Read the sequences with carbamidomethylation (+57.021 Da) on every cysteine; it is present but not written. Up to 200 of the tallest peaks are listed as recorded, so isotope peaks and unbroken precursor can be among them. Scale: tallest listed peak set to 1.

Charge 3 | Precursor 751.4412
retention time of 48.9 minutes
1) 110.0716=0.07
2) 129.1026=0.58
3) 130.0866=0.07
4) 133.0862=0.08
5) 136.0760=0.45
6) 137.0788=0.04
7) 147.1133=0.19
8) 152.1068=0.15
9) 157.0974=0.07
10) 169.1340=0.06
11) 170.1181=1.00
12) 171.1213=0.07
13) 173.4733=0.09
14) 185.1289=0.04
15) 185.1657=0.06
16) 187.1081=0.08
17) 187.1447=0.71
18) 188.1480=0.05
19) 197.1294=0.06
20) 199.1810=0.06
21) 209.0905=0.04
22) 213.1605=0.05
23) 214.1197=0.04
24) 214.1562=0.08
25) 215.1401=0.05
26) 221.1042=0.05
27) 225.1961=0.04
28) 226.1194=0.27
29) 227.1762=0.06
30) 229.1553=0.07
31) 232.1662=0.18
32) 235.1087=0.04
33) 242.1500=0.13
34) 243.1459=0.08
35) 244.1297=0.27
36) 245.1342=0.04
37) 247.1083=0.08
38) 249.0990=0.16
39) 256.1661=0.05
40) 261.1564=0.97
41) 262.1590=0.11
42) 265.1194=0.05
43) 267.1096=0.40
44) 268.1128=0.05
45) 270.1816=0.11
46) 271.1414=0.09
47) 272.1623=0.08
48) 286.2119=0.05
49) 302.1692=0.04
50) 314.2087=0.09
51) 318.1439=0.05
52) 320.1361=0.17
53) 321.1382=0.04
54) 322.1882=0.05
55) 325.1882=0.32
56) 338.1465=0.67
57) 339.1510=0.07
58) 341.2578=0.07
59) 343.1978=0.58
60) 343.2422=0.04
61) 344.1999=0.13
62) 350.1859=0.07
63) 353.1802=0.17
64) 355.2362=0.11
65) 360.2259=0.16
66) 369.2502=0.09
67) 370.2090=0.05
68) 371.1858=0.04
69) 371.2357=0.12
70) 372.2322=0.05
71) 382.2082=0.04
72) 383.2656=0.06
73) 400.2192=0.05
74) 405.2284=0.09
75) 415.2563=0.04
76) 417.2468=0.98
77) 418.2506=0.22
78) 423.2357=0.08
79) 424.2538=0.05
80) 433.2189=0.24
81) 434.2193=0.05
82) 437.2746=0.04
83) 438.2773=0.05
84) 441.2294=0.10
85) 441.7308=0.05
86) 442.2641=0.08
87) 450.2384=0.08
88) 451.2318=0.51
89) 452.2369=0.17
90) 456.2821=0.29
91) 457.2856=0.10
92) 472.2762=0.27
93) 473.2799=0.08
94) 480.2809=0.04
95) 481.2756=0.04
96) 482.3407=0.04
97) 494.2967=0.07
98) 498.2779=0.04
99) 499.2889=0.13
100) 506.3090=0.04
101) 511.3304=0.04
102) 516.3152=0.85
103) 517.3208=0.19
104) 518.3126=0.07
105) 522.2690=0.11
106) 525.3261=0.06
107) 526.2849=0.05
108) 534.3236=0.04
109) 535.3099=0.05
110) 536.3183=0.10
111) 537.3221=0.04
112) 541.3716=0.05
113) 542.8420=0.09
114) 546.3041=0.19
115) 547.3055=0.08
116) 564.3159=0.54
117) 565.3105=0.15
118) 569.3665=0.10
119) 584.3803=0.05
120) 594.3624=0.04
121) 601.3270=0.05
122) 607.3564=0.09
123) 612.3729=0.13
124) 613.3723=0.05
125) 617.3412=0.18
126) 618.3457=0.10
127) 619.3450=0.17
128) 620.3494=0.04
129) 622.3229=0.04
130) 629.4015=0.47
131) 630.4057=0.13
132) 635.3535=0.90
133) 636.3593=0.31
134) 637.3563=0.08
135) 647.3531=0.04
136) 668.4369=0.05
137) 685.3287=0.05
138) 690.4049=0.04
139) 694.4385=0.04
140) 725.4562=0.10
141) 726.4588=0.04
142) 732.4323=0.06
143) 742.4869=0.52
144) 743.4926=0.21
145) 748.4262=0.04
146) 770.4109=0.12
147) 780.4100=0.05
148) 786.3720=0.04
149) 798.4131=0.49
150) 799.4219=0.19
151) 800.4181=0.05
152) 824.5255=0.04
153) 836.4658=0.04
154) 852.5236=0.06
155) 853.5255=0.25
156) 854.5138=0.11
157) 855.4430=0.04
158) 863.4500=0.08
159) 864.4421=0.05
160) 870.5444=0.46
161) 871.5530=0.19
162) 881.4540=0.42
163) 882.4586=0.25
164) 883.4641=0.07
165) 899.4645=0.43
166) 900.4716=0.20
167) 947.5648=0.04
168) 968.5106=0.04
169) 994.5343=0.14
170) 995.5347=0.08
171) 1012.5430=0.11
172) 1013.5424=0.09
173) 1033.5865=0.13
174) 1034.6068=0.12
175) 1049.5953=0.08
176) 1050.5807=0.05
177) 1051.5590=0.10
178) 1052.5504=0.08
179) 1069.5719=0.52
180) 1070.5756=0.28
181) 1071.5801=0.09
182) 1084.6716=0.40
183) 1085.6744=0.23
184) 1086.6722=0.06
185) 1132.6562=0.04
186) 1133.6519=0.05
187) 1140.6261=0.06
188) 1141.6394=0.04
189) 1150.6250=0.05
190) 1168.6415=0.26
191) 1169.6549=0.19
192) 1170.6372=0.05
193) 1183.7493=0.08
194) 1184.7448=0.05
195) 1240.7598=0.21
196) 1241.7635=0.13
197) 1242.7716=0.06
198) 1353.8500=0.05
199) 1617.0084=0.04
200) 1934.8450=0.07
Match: EHALLAYTLGVK[+86.0368]QLIVGVNK, probability 90%
PTMs: hydroxyisobutyrylation on K12
Calculated monoisotopic mass: 2251.2940 Da
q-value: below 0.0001
Measured neutral mass: 2251.302 Da
Residues whose order the peaks leave open: E1-H2
Peak identities:
ion	m/z
imm(H)	110.0716
y1-H2O	129.1026
y1-NH3	130.0866
imm(Y)	136.0760
imm(Y) M+1	137.0788
y1	147.1133
internal-GV	157.0974
internal-AL	185.1289
internal-IV-CO	185.1657
internal-TL-CO	187.1447
internal-TL-CO M+1	188.1480
internal-TL-H2O	197.1294
internal-LL-CO	199.1810
internal-IV	213.1605
internal-VN	214.1197
internal-QL-CO	214.1562
internal-TL	215.1401
b4²⁺	226.1194
internal-LL	227.1762
internal-AY	235.1087
internal-QL	242.1500
y2-H2O	243.1459
y2-NH3	244.1297
y2-NH3 M+1	245.1342
internal-YT-H2O	247.1083
b2-H2O	249.0990
internal-VGV	256.1661
y2	261.1564
y2 M+1	262.1590
internal-YT	265.1194
b2	267.1096
b2 M+1	268.1128
internal-LGV	270.1816
internal-GVN	271.1414
internal-TLG	272.1623
internal-VK[+86.0368]-CO	286.2119
internal-VK[+86.0368]	314.2087
b3-H2O	320.1361
b3-H2O M+1	321.1382
internal-HAL	322.1882
b3	338.1465
b3 M+1	339.1510
y3-NH3	343.1978
y3-NH3 M+1	344.1999
internal-QLI	355.2362
y3	360.2259
internal-ALLA	369.2502
internal-VGVN	370.2090
internal-LIVG	383.2656
y4-NH3	400.2192
y4	417.2468
y4 M+1	418.2506
a4	423.2357
b4-H2O	433.2189
b4-H2O M+1	434.2193
b8-H2O²⁺	441.2294
b8-H2O²⁺ M+1	441.7308
internal-VK[+86.0368]Q	442.2641
b8²⁺	450.2384
b4	451.2318
b4 M+1	452.2369
internal-K[+86.0368]QL	456.2821
internal-K[+86.0368]QL M+1	457.2856
y5-NH3	499.2889
y5	516.3152
y5 M+1	517.3208
b10-H2O²⁺	526.2849
y9-NH3²⁺	534.3236
a5	536.3183
a5 M+1	537.3221
y9²⁺	542.8420
b5-H2O	546.3041
b5-H2O M+1	547.3055
b5	564.3159
internal-K[+86.0368]QLI	569.3665
a6	607.3564
y6-NH3	612.3729
y6-NH3 M+1	613.3723
b6-H2O	617.3412
b6-H2O M+1	618.3457
y6	629.4015
y6 M+1	630.4057
b6	635.3535
b6 M+1	636.3593
y7-NH3	725.4562
y7-NH3 M+1	726.4588
y7	742.4869
y7 M+1	743.4926
b7-H2O	780.4100
b7	798.4131
b7 M+1	799.4219
b7 M+2	800.4181
y8-NH3	853.5255
y8	870.5444
y8 M+1	871.5530
b8-H2O	881.4540
b8-H2O M+1	882.4586
b8-H2O M+2	883.4641
b8	899.4645
b8 M+1	900.4716
b9-H2O	994.5343
b9-H2O M+1	995.5347
b9	1012.5430
b9 M+1	1013.5424
b10-H2O	1051.5590
b10	1069.5719
b10 M+1	1070.5756
b10 M+2	1071.5801
y9	1084.6716
y9 M+1	1085.6744
y9 M+2	1086.6722
b11-H2O	1150.6250
b11	1168.6415
b11 M+1	1169.6549
y10	1183.7493
y10 M+1	1184.7448
y11	1240.7598
y11 M+1	1241.7635
y11 M+2	1242.7716
y12	1353.8500

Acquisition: The sample was prepared from Mus musculus. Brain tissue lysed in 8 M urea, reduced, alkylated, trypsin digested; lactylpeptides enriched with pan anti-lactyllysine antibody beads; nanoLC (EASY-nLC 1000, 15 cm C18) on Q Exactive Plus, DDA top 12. Cleaved with trypsin. Spectra were acquired by HCD fragmentation; the instrument was Q Exactive Plus.